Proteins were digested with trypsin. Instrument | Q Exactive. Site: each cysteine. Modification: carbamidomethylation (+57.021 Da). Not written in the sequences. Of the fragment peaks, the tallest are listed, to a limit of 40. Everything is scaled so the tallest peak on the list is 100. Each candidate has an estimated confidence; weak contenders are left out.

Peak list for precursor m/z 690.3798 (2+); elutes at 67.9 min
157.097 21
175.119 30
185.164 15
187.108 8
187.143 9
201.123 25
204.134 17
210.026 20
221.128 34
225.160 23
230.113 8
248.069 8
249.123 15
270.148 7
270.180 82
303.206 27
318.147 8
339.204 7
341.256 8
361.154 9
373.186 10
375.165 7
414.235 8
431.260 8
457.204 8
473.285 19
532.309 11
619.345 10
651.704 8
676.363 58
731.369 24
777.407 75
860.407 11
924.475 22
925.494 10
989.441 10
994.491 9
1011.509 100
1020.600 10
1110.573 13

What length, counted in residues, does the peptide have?
14 residues long.

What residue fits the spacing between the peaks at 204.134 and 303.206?
For a gap of 99.072, the match is valine (V), with residue mass 99.068.

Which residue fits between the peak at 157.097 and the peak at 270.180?
Peak-to-peak difference 113.083; matches leucine or isoleucine (L/I), residue mass 113.084.

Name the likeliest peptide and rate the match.
VGLVSFTGSTQVGK
Match confidence: very high, 99%
Runners-up: none close

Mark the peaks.
- b2, 157.097
- y2-NH3, 187.108
- y2, 204.134
- internal FT-CO, 221.128
- internal TQ, 230.113
- internal FT, 249.123
- b3, 270.180
- y3, 303.206
- y4-NH3, 414.235
- y4, 431.260
- y5, 532.309
- y6, 619.345
- y7, 676.363
- y8, 777.407
- y9, 924.475
- y10-NH3, 994.491
- y10, 1011.509
- y11, 1110.573

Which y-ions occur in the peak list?
y2, y3, y4, y5, y6, y7, y8, y9, y10 and y11.

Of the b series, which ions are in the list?
b2 and b3.